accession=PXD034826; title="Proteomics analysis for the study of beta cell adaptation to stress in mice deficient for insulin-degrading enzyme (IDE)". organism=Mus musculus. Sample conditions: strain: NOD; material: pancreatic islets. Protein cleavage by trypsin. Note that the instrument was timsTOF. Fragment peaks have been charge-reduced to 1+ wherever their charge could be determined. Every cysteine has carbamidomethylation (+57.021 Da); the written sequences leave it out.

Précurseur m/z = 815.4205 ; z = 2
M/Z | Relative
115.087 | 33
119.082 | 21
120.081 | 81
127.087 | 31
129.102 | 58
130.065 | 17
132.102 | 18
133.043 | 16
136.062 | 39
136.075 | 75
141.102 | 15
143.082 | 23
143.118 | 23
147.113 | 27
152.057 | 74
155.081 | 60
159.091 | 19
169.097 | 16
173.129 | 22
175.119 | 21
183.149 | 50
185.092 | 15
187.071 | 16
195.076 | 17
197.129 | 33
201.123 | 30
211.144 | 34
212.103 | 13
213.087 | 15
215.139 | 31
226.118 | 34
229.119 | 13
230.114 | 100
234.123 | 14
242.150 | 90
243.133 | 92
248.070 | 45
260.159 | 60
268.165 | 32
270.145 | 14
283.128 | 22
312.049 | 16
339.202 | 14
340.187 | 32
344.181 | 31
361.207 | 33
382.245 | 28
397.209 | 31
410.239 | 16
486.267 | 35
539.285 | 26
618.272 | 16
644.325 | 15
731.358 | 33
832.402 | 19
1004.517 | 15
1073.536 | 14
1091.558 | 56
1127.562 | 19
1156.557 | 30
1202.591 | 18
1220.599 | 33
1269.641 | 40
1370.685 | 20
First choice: AAGPLESSGKEEITQL 99%
Chemical formula: C69H116N18O27 | Precursor mass error: +0.4 ppm | Bond coverage: 8 of 15 | Cleavage: one end was not made by the enzyme | Residues whose order the peaks leave open: G3-L5, S8-E12
Peak assignments:
m/z 115.087: a2
m/z 132.102: y1
m/z 143.082: b2
m/z 226.118: int. AGP
m/z 242.150: y2-H2O
m/z 243.133: y2-NH3
m/z 260.159: y2
m/z 268.165: int. GPL
m/z 339.202: int. AGPL
m/z 340.187: int. PLE
m/z 344.181: y3-NH3
m/z 361.207: y3
m/z 382.245: a5
m/z 397.209: int. GPLE
m/z 410.239: b5
m/z 539.285: b6
m/z 1004.517: y9
m/z 1073.536: y10-H2O
m/z 1091.558: y10
m/z 1156.557: b12
m/z 1202.591: y11-H2O
m/z 1220.599: y11
m/z 1269.641: b13
m/z 1370.685: b14